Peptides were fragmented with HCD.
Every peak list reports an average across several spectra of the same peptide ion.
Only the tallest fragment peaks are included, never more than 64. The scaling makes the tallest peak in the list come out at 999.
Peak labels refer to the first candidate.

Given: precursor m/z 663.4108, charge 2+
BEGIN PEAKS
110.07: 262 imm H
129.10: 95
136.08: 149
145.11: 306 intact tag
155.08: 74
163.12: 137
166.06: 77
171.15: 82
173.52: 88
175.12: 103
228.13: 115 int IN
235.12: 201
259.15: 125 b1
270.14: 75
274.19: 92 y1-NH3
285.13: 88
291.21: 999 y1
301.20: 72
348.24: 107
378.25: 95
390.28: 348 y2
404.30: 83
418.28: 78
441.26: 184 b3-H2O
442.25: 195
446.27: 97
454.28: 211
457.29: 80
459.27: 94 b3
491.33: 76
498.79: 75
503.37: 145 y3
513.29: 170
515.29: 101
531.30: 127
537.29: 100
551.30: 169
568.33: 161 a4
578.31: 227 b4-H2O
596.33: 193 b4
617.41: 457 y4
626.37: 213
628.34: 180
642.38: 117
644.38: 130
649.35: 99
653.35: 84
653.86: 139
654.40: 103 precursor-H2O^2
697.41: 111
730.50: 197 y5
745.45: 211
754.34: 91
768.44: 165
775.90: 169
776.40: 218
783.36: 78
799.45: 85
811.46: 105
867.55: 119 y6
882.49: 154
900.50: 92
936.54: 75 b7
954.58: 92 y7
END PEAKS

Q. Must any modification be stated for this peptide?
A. Yes. What should be reported: an iTRAQ 4-plex tag on the N-terminus and an iTRAQ 4-plex tag on K9.

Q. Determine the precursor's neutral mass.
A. 1324.807 Da [(m/z − 1.00728) × 2].

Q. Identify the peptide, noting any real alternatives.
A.
1) (itraq4)-NLSHINIVK(itraq4) - 99%

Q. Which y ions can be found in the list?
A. y1, y2, y3, y4, y5, y6 and y7.

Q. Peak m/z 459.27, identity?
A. The peak at m/z 459.27 comes from b3, that is, the first 3 residues (NLS), charge 1+.

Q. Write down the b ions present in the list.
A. b1, b3, b4 and b7.